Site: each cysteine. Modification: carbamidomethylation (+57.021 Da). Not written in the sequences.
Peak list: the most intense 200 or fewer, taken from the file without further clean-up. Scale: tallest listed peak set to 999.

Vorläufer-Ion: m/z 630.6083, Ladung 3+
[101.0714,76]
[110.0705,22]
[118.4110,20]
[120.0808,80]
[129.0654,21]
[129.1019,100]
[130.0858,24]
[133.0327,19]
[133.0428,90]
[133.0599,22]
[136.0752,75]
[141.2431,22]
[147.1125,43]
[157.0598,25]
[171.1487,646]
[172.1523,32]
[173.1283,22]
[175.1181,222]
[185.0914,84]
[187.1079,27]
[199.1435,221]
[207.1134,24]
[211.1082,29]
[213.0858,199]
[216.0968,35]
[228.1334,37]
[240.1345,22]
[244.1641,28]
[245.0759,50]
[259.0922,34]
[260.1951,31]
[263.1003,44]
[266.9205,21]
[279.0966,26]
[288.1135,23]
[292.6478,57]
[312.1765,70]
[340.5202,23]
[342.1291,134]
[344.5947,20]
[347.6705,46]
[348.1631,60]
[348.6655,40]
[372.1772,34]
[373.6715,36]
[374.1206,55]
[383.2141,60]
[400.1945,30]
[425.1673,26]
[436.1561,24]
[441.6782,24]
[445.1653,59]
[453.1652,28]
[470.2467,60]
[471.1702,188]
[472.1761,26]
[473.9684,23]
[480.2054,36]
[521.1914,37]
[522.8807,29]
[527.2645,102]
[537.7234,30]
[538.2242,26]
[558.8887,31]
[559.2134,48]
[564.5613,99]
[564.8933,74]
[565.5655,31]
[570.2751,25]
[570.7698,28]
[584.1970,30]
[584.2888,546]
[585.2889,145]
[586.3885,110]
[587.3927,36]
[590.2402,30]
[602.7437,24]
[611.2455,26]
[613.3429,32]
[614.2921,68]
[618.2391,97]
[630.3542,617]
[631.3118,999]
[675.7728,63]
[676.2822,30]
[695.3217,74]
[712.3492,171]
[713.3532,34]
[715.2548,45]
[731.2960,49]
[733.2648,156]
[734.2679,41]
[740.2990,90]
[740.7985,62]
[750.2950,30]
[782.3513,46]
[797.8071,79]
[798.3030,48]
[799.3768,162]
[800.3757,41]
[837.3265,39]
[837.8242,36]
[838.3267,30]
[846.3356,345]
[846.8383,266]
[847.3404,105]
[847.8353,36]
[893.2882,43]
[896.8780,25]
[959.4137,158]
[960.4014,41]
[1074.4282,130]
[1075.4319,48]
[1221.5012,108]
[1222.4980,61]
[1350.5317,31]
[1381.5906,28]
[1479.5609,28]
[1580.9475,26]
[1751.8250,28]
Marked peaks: 175.12 is y1, 312.18 is y2, 383.21 is y3, 470.25 is y4, 527.26 is y5, 584.29 is y6, 292.65 is y6^2, 712.35 is y7, 799.38 is y8, 400.19 is y8^2, 959.41 is y9, 480.21 is y9^2, 1074.43 is y10, 537.72 is y10^2, 1221.50 is y11, 611.25 is y11^2, 1350.53 is y12, 675.77 is y12^2, 1479.56 is y13, 740.30 is y13^2, 797.81 is y14^2, 846.34 is y15^2, 564.56 is y15^3, 199.14 is b2, 695.32 is y7-NH3, 347.67 is y7-H2O^2, 348.16 is y7-NH3^2, 782.35 is y8-NH3, 602.74 is y11-NH3^2, 731.30 is y13-H2O^2, 837.33 is y15-H2O^2, 171.15 is a2, 185.09 is internal PD-CO, 213.09 is internal PD, 216.10 is internal SQ, 245.08 is internal DE, 259.09 is internal EE, 263.10 is internal FD, 342.13 is internal PDE, 374.12 is internal DEE, 471.17 is internal PDEE, 618.24 is internal PDEEF, 733.26 is internal PDEEFD, 101.07 is Q immonium, 110.07 is H immonium, 120.08 is F immonium, 133.04 is C(cam) immonium, 172.15 is a2 M+1, 348.67 is y7-NH3^2 M+1, 472.18 is internal PDEE M+1, 538.22 is y10^2 M+1, 564.89 is y15^3 M+1, 585.29 is y6 M+1, 713.35 is y7 M+1, 734.27 is internal PDEEFD M+1, 740.80 is y13^2 M+1, 798.30 is y14^2 M+1, 800.38 is y8 M+1, 837.82 is y15-H2O^2 M+1, 838.33 is y15-H2O^2 M+2, 846.84 is y15^2 M+1, 847.34 is y15^2 M+2, 847.84 is y15^2 M+3, 1075.43 is y10 M+1, 1222.50 is y11 M+1
Matches:
  VVPDEEFDCSQGGSAHR: 99%
Formula: C77H116N24O30S; Theoretical neutral mass: 1888.8010 Da; Mass error: +1.1 ppm; Intensity explained: 65%; Bond coverage: 15 of 16; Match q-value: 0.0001; Source protein: Uncharacterized protein (AXG93_4343s1510, A0A176VVR0); Observed mass: 1888.803 Da; Residues the ladder does not order: none

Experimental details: Origin (species): Marchantia polymorpha. Sample details: run type: fraction series; material: thallus with rhizoids; pooled conditions: Tak-1, Tak-2, Mpfer-1, Mpmri-1; extract: strong cation exchange fractionation; fraction: SCX fraction 5. The digestion used trypsin. The spectra come from Q Exactive Plus, and fragmentation was by HCD.